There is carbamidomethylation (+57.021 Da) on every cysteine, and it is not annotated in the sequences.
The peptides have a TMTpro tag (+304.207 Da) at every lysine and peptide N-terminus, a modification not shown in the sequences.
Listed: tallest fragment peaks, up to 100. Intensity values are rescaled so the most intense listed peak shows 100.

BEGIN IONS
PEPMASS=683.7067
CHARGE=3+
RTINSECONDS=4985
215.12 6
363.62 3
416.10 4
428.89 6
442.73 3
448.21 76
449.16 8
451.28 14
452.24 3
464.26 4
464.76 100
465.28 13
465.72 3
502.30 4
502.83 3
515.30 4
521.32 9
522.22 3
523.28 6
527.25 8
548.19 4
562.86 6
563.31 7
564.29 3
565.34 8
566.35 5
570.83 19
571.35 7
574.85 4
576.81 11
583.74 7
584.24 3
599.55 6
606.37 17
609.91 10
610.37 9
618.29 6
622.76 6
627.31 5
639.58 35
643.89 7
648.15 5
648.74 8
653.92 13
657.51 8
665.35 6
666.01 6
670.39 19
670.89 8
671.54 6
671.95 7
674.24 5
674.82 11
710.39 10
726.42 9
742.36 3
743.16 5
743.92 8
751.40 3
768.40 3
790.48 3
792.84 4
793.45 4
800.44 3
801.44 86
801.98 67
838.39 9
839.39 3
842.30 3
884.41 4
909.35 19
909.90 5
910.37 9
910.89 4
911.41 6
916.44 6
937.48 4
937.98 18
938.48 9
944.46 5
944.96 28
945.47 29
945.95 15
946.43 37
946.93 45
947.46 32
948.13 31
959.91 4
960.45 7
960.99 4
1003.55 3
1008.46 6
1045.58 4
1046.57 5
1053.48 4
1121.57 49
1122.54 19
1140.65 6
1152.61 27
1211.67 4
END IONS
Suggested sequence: ARPIADLVAQFDSGER (99%)
Mods: only the fixed ones
Precursor error: +0.4 ppm
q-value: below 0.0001
From protein: Leucine--tRNA ligase (leuS, A0A291Q861)
Species: Streptomyces formicae
Residues the ladder does not order: A1-I4, A5-D6, S13-E15
Fragment matches: 448.21: y4, 449.16: y4+i, 464.76: b6(2+), 521.32: b7(2+), 563.31: y5, 564.29: y5+i, 570.83: b8(2+), 606.37: b9(2+), 609.91: y11-H2O(2+), 670.39: b10(2+), 710.39: y6, 742.36: b4, 743.92: b11(2+), 801.44: b12(2+), 838.39: y7, 839.39: y7+i, 909.35: y8, 937.98: b15(2+), 1008.46: y9, 1121.57: y10, 1122.54: y10+i, 1140.65: b8, 1211.67: b9

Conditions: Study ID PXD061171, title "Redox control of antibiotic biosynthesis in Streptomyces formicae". The sample originates from Streptomyces formicae. The sample: material: whole-cell biomass; medium: SFM agar; time: 5 days growth. The peptides result from digestion with trypsin. Precursors were fragmented using CID; instrument: Orbitrap Eclipse. Fragment tolerance: 0.5 m/z.